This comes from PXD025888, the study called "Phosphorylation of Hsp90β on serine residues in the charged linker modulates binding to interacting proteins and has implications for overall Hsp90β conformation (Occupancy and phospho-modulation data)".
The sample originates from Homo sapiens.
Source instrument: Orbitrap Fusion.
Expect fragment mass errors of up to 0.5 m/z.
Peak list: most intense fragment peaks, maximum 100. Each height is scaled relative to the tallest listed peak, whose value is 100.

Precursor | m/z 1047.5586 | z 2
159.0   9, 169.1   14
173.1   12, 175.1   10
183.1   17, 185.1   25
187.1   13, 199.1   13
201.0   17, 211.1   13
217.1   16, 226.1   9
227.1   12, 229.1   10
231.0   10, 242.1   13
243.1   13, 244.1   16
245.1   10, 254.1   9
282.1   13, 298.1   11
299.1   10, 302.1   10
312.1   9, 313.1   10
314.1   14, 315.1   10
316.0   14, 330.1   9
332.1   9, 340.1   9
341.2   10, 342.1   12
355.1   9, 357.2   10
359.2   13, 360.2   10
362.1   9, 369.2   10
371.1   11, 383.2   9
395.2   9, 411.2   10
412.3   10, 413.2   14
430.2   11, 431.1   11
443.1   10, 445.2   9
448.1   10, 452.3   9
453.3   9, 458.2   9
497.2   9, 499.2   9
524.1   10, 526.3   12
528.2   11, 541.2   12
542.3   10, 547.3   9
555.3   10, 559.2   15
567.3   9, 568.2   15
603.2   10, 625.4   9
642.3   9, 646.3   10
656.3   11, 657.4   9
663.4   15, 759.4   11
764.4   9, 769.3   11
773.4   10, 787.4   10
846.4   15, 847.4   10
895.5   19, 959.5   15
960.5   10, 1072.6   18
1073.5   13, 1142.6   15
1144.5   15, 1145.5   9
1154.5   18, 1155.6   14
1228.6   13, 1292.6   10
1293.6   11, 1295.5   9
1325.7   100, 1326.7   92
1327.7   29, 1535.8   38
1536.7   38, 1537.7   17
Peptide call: AEDDQPLPGVLLSLSGGLFR[Label:13C(6)15N(4)]
Chance of being right: 99%
Modifications: a heavy SILAC label on R20 | Theoretical neutral mass: 2093.1032 Da | Explained intensity: 36% | Bond coverage: 13 of 19 | Precursor neutral mass: 2093.103 Da
Ion assignments:
1325.7: y13
1326.7: y13 13C
1535.8: y15 or b15
185.1: y1
1072.6: y10
201.0: b2
846.4: y8
663.4: y13^2+
559.2: y5
959.5: y9
314.1: y2-H2O
316.0: b3
1228.6: y12
1073.5: y10 13C
173.1: a2
298.1: b3-H2O
769.3: b7
759.4: y7
646.3: y6
847.4: y8 13C
960.5: y9 13C
445.2: y3
332.1: y2